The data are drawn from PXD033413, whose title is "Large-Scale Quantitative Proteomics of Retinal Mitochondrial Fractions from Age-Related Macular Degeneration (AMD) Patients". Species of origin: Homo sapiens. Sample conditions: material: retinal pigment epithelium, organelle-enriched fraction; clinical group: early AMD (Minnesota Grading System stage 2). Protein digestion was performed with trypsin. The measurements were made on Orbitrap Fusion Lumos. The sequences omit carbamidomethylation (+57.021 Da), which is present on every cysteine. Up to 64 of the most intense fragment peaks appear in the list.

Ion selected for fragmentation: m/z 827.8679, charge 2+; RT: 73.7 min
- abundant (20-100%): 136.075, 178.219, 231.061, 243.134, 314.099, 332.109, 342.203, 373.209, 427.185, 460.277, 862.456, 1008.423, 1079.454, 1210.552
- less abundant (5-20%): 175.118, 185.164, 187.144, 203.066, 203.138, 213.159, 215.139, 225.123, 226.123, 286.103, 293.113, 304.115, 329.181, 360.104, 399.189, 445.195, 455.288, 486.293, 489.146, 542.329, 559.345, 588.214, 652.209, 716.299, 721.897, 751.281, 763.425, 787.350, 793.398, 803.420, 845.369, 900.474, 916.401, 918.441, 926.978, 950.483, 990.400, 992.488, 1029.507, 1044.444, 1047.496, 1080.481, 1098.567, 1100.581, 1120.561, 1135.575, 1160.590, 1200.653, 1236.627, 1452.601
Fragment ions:
136.075 → immonium Y
203.066 → a2
203.138 → y2
231.061 → b2
304.115 → a3
314.099 → b3-H2O
329.181 → internal KEA
332.109 → b3
360.104 → internal DED
427.185 → b4-H2O
445.195 → b4
460.277 → y4
489.146 → internal EDED
559.345 → y5
803.420 → y7
918.441 → y8
1210.552 → y10
1452.601 → b12
Rank 1: DDTIYEDEDVKEAI
Confidence in the match: 99%
PTMs: none; Elemental formula: C70H107N15O31; Error: -2.7 ppm; Cleavages seen: 8 of 13; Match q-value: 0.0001; Species: Homo sapiens; Measured neutral mass: 1653.721 Da; Termini: one end was not made by the enzyme; Residues the ladder does not order: Y5-E6, E8-D9, K11-E12, A13-I14